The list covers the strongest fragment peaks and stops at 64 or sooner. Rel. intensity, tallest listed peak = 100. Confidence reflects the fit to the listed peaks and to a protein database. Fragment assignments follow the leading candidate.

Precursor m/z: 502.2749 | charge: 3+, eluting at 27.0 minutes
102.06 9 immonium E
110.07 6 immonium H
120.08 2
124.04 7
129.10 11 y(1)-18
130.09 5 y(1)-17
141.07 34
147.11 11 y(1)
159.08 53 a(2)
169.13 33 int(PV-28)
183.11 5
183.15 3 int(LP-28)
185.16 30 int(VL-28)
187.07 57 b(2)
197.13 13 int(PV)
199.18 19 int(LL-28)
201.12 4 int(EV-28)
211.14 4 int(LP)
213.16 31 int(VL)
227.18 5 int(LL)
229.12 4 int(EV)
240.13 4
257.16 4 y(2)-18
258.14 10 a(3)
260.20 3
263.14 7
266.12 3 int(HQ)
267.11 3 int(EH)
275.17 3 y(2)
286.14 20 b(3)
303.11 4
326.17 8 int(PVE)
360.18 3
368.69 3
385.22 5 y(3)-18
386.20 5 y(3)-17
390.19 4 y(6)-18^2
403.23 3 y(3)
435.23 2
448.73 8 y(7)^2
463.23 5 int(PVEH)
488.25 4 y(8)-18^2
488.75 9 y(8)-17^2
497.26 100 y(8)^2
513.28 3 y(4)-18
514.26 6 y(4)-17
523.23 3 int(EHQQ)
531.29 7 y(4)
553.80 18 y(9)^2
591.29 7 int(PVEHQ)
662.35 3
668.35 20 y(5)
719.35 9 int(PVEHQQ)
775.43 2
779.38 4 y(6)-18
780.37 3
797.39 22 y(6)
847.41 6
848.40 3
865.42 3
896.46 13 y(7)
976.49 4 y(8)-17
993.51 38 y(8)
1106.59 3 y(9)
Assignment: GEVLLPVEHQQQK
Confidence: very strong
Also possible: none in contention
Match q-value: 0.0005
From protein: Involucrin (IVL, P07476)
Species: Homo sapiens
Observed mass: 1503.803 Da
Order not shown by the fragments: G1-E2

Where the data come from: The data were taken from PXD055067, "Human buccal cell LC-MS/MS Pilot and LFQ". Sample source (organism): Homo sapiens. Conditions of this sample: material: buccal epithelial cells; clinical group: schizophrenia. Digestion: trypsin. Instrument and fragmentation method: Q Exactive HF-X, HCD.